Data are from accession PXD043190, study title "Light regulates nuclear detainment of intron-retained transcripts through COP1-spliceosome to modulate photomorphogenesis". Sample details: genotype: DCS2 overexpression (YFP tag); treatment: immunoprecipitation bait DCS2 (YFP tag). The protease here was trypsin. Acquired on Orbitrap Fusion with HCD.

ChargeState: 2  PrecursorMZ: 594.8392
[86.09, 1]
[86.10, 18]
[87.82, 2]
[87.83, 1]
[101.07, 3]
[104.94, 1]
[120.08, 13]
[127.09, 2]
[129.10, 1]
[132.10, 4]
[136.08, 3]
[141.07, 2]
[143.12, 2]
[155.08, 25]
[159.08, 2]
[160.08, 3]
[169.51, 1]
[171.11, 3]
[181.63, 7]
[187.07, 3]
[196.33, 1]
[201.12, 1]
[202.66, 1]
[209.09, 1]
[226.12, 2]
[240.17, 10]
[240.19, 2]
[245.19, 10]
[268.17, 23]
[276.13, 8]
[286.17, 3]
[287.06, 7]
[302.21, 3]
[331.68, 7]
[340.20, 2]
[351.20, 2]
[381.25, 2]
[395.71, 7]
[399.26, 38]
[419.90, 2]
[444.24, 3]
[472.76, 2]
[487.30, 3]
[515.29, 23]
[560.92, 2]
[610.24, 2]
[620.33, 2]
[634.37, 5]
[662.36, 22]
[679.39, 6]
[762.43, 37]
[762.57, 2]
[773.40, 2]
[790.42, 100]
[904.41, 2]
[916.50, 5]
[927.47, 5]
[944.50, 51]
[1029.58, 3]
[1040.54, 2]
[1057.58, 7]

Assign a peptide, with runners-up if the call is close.
1. RGTTVFQPGLL (0.99)

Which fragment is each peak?
790.42 [b(7)], 944.50 [b(9)], 399.26 [y(4)], 762.43 [a(7)], 155.08 [int(PG)], 268.17 [int(PGL)], 515.29 [b(5)], 662.36 [b(6)], 86.10 [imm(L/I)], 120.08 [imm(F)], 245.19 [y(2)], 276.13 [int(FQ)], 331.68 [b(6)++], 1057.58 [b(10)], 395.71 [b(7)++], 634.37 [a(6)], 927.47 [b(9)-NH3], 916.50 [a(9)], 132.10 [y(1)], 101.07 [imm(Q)], 1029.58 [a(10)], 444.24 [b(8)++], 171.11 [int(GL)], 487.30 [a(5)], 302.21 [y(3)], 141.07 [int(GT-H2O)], 143.12 [int(GL-CO)], 773.40 [b(7)-NH3], 127.09 [int(PG-CO)], 159.08 [int(GT)], 226.12 [int(QP)], 201.12 [int(TV)]

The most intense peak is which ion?
m/z 790.42 is identified as b(7), representing the first 7 residues (RGTTVFQ), charge 1+.